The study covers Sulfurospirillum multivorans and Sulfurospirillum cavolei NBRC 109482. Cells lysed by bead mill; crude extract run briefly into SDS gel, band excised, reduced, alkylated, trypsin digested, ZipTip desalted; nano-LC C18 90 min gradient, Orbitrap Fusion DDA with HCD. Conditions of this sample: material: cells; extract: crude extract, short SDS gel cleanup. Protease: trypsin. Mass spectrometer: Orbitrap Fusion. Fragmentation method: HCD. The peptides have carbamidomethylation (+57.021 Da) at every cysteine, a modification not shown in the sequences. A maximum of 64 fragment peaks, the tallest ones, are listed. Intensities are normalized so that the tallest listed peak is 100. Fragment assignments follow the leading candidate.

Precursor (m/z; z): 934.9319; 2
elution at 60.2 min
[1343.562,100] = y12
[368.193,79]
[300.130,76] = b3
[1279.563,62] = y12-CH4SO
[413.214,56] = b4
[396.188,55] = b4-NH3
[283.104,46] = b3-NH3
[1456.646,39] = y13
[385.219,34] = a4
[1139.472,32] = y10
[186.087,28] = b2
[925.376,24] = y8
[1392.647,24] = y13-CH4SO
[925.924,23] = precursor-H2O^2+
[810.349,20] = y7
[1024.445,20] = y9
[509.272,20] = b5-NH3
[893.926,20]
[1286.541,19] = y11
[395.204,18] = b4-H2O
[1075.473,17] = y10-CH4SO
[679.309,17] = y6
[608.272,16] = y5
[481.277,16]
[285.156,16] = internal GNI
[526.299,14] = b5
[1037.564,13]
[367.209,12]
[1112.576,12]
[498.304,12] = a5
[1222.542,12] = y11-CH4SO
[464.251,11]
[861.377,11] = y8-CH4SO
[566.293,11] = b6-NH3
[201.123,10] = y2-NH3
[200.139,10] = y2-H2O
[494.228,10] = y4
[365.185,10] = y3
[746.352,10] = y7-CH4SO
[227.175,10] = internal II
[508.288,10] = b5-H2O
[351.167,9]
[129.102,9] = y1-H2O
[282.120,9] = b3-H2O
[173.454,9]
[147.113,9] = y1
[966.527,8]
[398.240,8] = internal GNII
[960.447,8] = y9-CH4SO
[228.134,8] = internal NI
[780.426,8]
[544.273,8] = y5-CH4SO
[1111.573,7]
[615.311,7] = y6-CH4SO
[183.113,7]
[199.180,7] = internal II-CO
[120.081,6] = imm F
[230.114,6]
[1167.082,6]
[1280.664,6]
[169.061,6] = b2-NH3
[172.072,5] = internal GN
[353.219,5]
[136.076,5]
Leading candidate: QGNIIGFDVDMANEM[Oxidation]AK
Confidence: 0.99
Next best: none close
PTMs: oxidation on M15
Molecular formula: C78H125N21O28S2
Monoisotopic mass: 1867.8444 Da
Matched intensity: 80%
Cleavages seen: 14 of 16
Protein match: Glutamine-binding periplasmic protein (SMUL_0182, A0AA86AJM3)
Residues: 55-71
Protein's organism: Sulfurospirillum multivorans
Order not shown by the fragments: Q1-G2, M15-A16